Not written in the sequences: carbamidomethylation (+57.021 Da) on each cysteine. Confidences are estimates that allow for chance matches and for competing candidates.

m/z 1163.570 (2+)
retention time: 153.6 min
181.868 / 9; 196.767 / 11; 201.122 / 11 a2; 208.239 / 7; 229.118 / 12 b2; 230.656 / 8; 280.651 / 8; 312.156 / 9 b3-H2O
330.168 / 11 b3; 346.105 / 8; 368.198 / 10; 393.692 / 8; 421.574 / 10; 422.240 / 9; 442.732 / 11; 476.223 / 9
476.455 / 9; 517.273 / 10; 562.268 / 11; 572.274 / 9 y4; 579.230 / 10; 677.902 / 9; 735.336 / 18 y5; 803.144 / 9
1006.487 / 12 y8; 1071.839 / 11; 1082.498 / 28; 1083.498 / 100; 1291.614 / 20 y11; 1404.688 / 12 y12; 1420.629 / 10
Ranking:
1. DLTINSMFLGLDGTLYDYFK [very likely]
Modifications: none | Molecular formula: C108H160N22O33S | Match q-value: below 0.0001 | Protein: CCA tRNA nucleotidyltransferase 1, mitochondrial (trnt1, A0A8P4K1F3) | Residues: 155-174 | Protein's organism: Dicentrarchus labrax | Neutral mass: 2325.125 Da | Residues whose order the peaks leave open: D1-L2, I4-F8, G10-D12, G13-L15, D17-K20

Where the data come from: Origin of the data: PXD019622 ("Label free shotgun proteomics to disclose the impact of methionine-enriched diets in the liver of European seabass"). The analysed material came from Dicentrarchus labrax. The protease here was trypsin. Instrument used: Q Exactive.